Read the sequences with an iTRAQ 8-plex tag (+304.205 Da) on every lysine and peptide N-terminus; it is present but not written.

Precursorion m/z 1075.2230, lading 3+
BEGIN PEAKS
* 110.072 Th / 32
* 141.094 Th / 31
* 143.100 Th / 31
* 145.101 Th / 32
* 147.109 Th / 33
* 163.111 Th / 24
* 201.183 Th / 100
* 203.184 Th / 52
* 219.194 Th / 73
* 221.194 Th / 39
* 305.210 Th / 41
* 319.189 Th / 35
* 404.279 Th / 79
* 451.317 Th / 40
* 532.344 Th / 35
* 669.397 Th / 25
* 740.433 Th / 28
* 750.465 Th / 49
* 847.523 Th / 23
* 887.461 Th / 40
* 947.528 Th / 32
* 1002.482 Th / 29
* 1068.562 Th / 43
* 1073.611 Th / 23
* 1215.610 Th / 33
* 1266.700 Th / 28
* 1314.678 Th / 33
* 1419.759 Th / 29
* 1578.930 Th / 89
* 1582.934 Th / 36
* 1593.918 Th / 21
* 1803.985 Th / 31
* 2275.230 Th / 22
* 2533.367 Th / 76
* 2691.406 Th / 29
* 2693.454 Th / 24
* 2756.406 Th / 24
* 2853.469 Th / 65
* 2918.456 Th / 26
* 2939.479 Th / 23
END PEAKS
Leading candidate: VFYIAADM[Oxidation]ASPEAPESVVQFALDK selected as M+1
Confidence in the match: 0.35
Lower-ranked matches: VFYIAADM[Oxidation]ASPEAPESVVQ[Deamidated]FALDK (0.05); something unlisted (0.60)
Either deamidation, or the instrument picked a heavier isotope.
Precursor neutral mass: 3222.647 Da (M+1 peak)
Interpreted peaks (top candidate): 404.279 = b1, 750.465 = y4, 305.210 = whole tag, 451.317 = y1

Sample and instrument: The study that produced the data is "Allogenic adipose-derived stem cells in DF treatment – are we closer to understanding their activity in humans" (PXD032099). organism=Homo sapiens. Conditions of this sample: material: wound scraping; clinical group: neuropathic diabetic foot ulcer. The proteins had been digested by trypsin. Data were collected on Q Exactive. These are deconvoluted peaks, so an ion of higher charge, the precursor included, can appear at its 1+ m/z.